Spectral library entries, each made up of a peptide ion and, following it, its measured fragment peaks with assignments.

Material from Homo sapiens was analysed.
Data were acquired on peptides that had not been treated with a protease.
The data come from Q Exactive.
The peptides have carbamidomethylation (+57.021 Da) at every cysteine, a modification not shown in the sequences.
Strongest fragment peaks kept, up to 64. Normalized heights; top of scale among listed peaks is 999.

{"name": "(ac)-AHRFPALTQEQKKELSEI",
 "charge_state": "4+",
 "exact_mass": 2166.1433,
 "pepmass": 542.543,
 "peaks": [[101.071,63,"imm(Q)"],[102.055,109,"imm(E)"],[110.071,126,"imm(H)"],[120.081,794,"imm(F)"],[129.102,152],[131.081,267],[132.102,330,"y1"],[136.076,45],[143.117,116],[159.076,114],[166.086,201],[171.112,40],[177.102,49],[189.086,43,"internal SE-CO"],[197.128,96],[216.097,45],[217.081,78,"internal SE"],[230.113,46,"internal TQ"],[243.133,165,"y2-H2O"],[407.213,158,"b3"],[526.286,76,"a4"],[554.284,296,"b4"],[651.333,76,"b5"],[694.373,51,"a6"],[715.399,40],[717.385,45],[722.372,540,"b6"],[807.461,73,"a7"],[835.454,367,"b7"],[918.490,235,"b8-H2O"],[936.495,212,"b8"],[953.522,78],[954.490,40],[1046.549,92,"b9-H2O"],[1064.556,152,"b9"],[1193.599,146,"b10"],[1321.664,76,"b11"],[1332.696,86,"y11"],[1516.816,64,"y13"],[1613.888,116,"y14"],[1688.886,52,"b14-H2O"],[1706.890,153,"b14"],[1791.958,128],[1819.969,142,"b15"],[1878.007,72],[1888.980,125,"b16-H2O"],[1905.988,174],[1917.040,77,"y16"],[2008.051,383,"a17"],[2018.038,285,"b17-H2O"],[2036.037,452],[2036.057,243,"b17"],[2054.080,450,"y17"],[2064.050,49],[2149.140,244],[2164.005,120],[2167.143,999,"p"],[2183.125,155],[2194.115,73],[2206.158,135],[2234.159,100],[2353.231,258],[2362.215,97],[2376.192,97]]}
Confidence: almost certain

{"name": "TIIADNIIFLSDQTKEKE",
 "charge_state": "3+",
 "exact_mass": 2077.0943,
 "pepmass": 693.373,
 "peaks": [[101.066,61],[110.071,18],[120.081,74,"imm(F)"],[129.066,16],[129.102,95],[136.075,35],[142.122,30],[157.133,28,"internal IA-CO"],[185.128,34,"internal IA"],[187.143,999,"a2"],[199.180,23],[200.139,22,"internal NI-CO"],[215.138,373,"b2"],[228.134,26,"internal NI"],[230.076,45,"internal DN"],[233.164,24,"internal IF-CO"],[240.134,23],[261.159,23,"internal IF"],[276.155,53,"y2"],[285.227,33],[300.154,24,"internal IAD"],[301.113,74,"internal ADN"],[328.222,40,"b3"],[341.217,23,"internal NII"],[343.160,54,"internal DNI"],[369.175,23],[386.201,55],[387.193,16],[397.170,16],[405.196,25,"y3"],[414.197,173,"internal IADN"],[456.245,27,"internal DNII"],[482.260,52],[499.286,70],[510.255,54],[527.281,131],[533.291,34,"y4"],[623.339,23],[634.339,30,"y5"],[640.367,29],[657.323,21],[674.350,30],[745.372,20,"y6-NH3"],[762.396,44,"y6"],[770.407,24],[787.435,29],[802.399,21],[817.403,24],[877.428,43,"y7"],[949.460,23],[964.455,135,"y8"],[1062.543,17],[1077.542,150,"y9"],[1190.636,21],[1224.608,270,"y10"],[1337.692,220,"y11"],[1450.777,36,"y12"],[1564.813,52,"y13"],[1679.828,117],[1732.859,18,"y15-H2O"],[1750.879,247,"y15"],[1845.943,50,"y16-H2O"],[1863.964,490,"y16"],[2668.289,20]]}
Confidence: almost certain